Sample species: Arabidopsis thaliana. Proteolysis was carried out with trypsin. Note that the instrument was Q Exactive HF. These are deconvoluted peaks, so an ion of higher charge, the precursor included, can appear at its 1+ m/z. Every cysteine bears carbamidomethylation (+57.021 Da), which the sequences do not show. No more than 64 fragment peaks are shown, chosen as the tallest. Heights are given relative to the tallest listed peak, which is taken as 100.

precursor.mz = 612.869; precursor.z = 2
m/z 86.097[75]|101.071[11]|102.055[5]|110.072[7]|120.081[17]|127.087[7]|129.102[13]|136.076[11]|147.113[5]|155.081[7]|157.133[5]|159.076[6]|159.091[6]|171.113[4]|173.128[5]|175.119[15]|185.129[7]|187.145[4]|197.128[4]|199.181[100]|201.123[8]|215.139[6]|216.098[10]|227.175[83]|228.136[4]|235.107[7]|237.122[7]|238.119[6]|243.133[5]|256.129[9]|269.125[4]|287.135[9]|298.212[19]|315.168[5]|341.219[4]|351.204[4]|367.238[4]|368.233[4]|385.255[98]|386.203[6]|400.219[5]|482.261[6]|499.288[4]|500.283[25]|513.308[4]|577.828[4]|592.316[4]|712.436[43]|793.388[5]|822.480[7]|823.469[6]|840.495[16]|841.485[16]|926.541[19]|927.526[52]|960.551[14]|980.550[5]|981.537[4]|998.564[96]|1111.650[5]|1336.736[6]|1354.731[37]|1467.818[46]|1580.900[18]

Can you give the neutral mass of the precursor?
Take the m/z, subtract 1.00728, multiply what remains by 2, and you get 1223.723 Da.

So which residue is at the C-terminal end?
Arginine, R.

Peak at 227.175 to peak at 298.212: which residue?
Between the peaks lies a gap of 71.037, matching alanine (A), for which the residue mass is 71.037.

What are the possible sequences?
{"LLASQVLDPLR": "high, 99%"}

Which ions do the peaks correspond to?
y1 = 175.119, y3 = 385.255, y4 = 500.283, y6 = 712.436, y8 = 927.526, y9 = 998.564, y10 = 1111.650, b2 = 227.175, b3 = 298.212, b5 = 513.308, y3-NH3 = 368.233, y9-H2O = 980.550, y9-NH3 = 981.537, b4-H2O = 367.238, b8-H2O = 822.480, a2 = 199.181, int(LA-CO) = 157.133, int(AS) = 159.076, int(LA) = 185.129, int(SQ) = 216.098, int(QV) = 228.136, int(ASQ-H2O) = 269.125, int(ASQ) = 287.135, int(SQV) = 315.168, int(QVL) = 341.219, int(ASQV) = 386.203, int(LASQ) = 400.219, Imm-L/I = 86.097, Imm-Q = 101.071

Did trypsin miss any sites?
None were missed.

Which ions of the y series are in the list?
y1, y3, y4, y6, y8, y9 and y10.

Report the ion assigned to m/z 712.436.
The signal at m/z 712.436 corresponds to y6, namely the last 6 residues (VLDPLR), charge 1+.

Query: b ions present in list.
b2, b3 and b5.